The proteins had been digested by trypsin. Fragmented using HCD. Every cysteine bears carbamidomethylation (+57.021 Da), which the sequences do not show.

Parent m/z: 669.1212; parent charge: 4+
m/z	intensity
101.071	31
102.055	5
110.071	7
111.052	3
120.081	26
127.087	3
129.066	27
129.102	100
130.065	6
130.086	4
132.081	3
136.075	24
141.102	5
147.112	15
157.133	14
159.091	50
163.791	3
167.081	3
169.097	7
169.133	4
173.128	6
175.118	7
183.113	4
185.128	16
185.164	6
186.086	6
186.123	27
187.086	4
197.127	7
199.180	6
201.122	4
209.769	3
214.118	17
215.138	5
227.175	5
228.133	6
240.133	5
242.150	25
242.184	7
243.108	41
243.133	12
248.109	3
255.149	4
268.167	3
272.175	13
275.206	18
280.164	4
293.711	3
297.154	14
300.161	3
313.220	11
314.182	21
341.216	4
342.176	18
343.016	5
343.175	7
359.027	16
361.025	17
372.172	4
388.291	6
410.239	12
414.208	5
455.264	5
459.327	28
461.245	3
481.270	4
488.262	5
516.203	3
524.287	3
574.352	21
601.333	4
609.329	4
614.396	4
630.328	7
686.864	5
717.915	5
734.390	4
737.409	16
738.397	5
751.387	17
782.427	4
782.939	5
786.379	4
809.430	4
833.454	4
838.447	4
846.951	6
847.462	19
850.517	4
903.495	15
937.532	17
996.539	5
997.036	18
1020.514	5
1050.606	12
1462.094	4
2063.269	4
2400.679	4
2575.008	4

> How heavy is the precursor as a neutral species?
2672.456 Da, the result of (m/z minus 1.00728) times 4.

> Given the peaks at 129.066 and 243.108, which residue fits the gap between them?
Spacing 114.042 -> asparagine (N), residue mass 114.043.

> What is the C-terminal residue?
K, lysine.

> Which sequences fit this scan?
GANVIAGVWLEEAGQKLSIYN[Deamidated]ALKK
Assignment confidence: 99%

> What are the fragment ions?
* 101.071 = a2
* 102.055 = immonium E
* 129.066 = b2
* 129.102 = y1-H2O
* 130.086 = y1-NH3
* 136.075 = immonium Y
* 147.112 = y1
* 159.091 = immonium W
* 228.133 = internal AGV
* 242.150 = internal IAG
* 243.108 = b3
* 275.206 = y2
* 313.220 = internal ALK
* 314.182 = a4
* 341.216 = internal VIAG
* 342.176 = b4
* 343.175 = internal GVW
* 372.172 = internal LEE
* 388.291 = y3
* 414.208 = internal AGVW
* 455.264 = b5
* 459.327 = y4
* 574.352 = y5
* 717.915 = y13^2
* 737.409 = y6
* 782.427 = y14^2
* 838.447 = y15-NH3^2
* 846.951 = y15^2
* 903.495 = y16^2
* 937.532 = y8
* 996.539 = y17^2
* 1050.606 = y9